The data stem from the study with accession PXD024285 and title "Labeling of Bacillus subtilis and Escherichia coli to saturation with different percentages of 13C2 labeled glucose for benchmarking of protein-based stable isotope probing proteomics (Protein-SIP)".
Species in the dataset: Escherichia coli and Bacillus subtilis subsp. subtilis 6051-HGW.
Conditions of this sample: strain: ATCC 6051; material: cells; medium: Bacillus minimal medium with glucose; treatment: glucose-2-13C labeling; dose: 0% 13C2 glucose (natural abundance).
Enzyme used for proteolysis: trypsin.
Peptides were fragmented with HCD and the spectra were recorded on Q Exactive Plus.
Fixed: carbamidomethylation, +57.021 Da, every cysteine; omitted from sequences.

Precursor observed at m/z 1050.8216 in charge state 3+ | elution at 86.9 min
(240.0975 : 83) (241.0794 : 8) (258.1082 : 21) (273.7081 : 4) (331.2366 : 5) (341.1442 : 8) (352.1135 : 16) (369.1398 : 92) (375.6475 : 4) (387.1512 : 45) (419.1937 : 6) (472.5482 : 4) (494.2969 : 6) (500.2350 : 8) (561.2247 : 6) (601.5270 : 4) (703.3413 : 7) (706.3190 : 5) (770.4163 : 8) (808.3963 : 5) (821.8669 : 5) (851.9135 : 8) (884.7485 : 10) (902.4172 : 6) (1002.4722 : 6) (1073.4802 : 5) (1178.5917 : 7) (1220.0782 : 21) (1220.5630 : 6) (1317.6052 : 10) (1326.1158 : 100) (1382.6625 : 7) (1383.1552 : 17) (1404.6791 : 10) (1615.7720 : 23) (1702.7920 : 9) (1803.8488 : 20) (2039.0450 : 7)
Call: EQELPDSNFSTVTSPNPEEHAAFEYAIK (prob. 90%)
Elemental formula: C139H204N34O50
Explained intensity: 87%
Bonds covered: 13 of 27
Protein's organism: Bacillus subtilis
Order taken from the database: E1-Q2, P5-D6, S7-S10, T11-V12, P15-N16, P17-E18, E19-A22, F23-E24, A26-K28
Annotated peaks:
1326.1158	y24^2
369.1398	b3-H2O
240.0975	b2-H2O
387.1512	b3
1615.7720	y14
258.1082	b2
1220.0782	y22^2
1803.8488	y16
1383.1552	y25^2 isotope
1404.6791	y12
1317.6052	y24-NH3^2
1702.7920	y15
851.9135	y15^2
341.1442	NPE internal
770.4163	y6
241.0794	b2-NH3
500.2350	b4
1382.6625	y25^2
1178.5917	y10
1002.4722	y18^2
419.1937	AAFE internal
902.4172	y16^2
494.2969	y4
808.3963	y14^2
331.2366	y3